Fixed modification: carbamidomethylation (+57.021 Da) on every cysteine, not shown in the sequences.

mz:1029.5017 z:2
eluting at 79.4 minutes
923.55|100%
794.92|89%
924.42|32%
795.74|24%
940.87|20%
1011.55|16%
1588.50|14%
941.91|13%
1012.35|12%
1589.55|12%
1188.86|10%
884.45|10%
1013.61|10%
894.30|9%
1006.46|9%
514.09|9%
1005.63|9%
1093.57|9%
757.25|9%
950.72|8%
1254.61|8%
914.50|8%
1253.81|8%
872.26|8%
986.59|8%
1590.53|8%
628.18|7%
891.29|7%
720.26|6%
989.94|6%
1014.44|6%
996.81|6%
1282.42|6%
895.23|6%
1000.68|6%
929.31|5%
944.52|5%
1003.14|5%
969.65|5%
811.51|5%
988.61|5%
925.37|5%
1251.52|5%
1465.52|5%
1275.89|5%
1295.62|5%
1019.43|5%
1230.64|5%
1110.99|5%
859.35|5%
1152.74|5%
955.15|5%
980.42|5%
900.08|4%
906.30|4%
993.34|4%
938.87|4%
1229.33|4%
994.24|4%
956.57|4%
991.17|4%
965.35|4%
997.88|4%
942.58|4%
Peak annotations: y4 at 514.09; y5 at 628.18; y6 at 757.25; y13++ at 794.92; b8 at 811.51; y14++ at 859.35; y7 at 872.26; y16++ at 944.52; y8 at 1019.43; y10-H2O at 1229.33; y13 at 1588.50; y13 13C at 1589.55
Possible sequences:
* GIGIEPPFDIFDENPQNR (98%)
Modified residues: none
Elemental formula: C92H136N24O30
Calculated mass: 2056.9854 Da
Bonds covered: 9 of 17
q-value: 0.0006
Residues the ladder does not order: G1-I2, G3-I4, P6-F8, D9-I10, P15-R18

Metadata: For digestion, trypsin was used. The data were collected using CID fragmentation. Fragment masses are of low resolution, good to about 0.5 m/z.